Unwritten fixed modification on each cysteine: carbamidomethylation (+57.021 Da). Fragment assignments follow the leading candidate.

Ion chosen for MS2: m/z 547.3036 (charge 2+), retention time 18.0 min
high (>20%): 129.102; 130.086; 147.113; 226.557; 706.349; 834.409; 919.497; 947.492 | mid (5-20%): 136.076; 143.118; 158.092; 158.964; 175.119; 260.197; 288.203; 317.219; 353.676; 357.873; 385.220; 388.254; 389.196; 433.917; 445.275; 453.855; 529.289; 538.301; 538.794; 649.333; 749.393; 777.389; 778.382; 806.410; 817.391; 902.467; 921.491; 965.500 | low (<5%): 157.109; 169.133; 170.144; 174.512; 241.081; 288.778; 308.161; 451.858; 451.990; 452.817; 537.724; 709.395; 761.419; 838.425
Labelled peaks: 147.113: y1 +K, 260.197: y2 +L, 317.219: y3 +G, 388.254: y4 +A, 445.275: y5 +G, 709.395: y7 +TY, 838.425: y8 +E, 385.220: b3 +RVE, 649.333: b5 +TY, 706.349: b6 +G, 353.676: b6 2+, 777.389: b7 +A, 389.196: b7 2+, 834.409: b8 +G, 947.492: b9 +L, 129.102: y1-H2O, 130.086: y1-NH3, 919.497: y9-H2O, 817.391: b8-NH3, 749.393: a7, 806.410: a8, 538.301: parent-H2O 2+, 538.794: parent-NH3 2+, 136.076: Y immonium
Shortlist:
1. RVETYGAGLK [99%]
Mods: none | Elemental formula: C48H80N14O15 | Mass error: -0.1 ppm | Share of listed intensity explained: 74% | Cleavages seen: 7 of 9 | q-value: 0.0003 | From protein: CCT-theta (FOMPIDRAFT_1143744, S8FW55) | Protein positions: 434-443 | Order not shown by the fragments: R1-V2, T4-Y5

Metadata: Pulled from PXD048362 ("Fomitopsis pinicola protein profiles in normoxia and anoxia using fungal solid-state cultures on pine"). Species: Fomitopsis pinicola. Enzyme: trypsin. Acquisition instrument: Orbitrap Exploris 480.